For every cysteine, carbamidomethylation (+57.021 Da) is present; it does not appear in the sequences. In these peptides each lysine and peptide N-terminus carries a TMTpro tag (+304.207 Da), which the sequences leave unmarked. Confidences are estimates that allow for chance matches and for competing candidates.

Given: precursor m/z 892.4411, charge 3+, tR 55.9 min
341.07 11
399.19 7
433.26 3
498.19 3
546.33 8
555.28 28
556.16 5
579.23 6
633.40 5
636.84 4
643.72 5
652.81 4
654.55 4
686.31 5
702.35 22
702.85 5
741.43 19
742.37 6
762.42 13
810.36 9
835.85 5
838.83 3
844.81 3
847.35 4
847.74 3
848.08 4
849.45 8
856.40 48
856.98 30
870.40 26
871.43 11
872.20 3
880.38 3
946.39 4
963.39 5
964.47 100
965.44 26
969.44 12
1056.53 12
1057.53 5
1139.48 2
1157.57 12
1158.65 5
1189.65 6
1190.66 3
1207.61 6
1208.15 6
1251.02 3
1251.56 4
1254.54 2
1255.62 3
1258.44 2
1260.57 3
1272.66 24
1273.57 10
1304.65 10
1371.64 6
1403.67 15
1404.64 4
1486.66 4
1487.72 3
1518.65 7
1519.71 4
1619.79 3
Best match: QLSESDPQDVDTSVESVGVHSR (99%)
Modifications: only the fixed ones | Elemental formula: C104[13C]7H180N30[15N]2O44 | Error: +0.3 ppm | Cleavages seen: 19 of 21 | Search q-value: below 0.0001 | From protein: histidine kinase (KY5_5722c, A0A291QG21) | Residues: 458-479 | Precursor neutral mass: 2674.301 Da
What each peak is: {"964.47": "b6", "856.40": "y16^2", "555.28": "y5", "870.40": "y8", "965.44": "b6 13C", "1272.66": "y12", "702.35": "b10^2", "741.43": "y7", "1403.67": "b10", "762.42": "b4", "1056.53": "y10", "1157.57": "y11", "969.44": "y9", "871.43": "y8 13C", "1304.65": "b9", "1273.57": "y12 13C", "810.36": "b12^2", "849.45": "b5", "546.33": "b2", "1518.65": "b11", "399.19": "y3", "1189.65": "b8", "1371.64": "y13", "742.37": "y7 13C", "579.23": "y11^2", "1207.61": "b20^2", "1057.53": "y10 13C", "556.16": "y5 13C", "1158.65": "y11 13C", "633.40": "b3", "686.31": "y13^2", "1519.71": "b11 13C", "946.39": "b6-18", "1486.66": "y14", "636.84": "y12^2", "847.35": "y16-18^2", "1404.64": "b10 13C", "433.26": "b1", "1619.79": "b12", "498.19": "y4", "1487.72": "y14 13C", "1251.02": "b21^2", "1255.62": "y12-17", "1190.66": "b8 13C", "1254.54": "y12-18"}

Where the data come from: The biological source of the sample is Streptomyces formicae. Recorded for this sample: material: whole-cell biomass; medium: SFM agar; time: 5 days growth. Protein cleavage by trypsin. MS/MS on Orbitrap Eclipse, fragmentation by CID. Expect fragment mass errors of up to 0.5 m/z.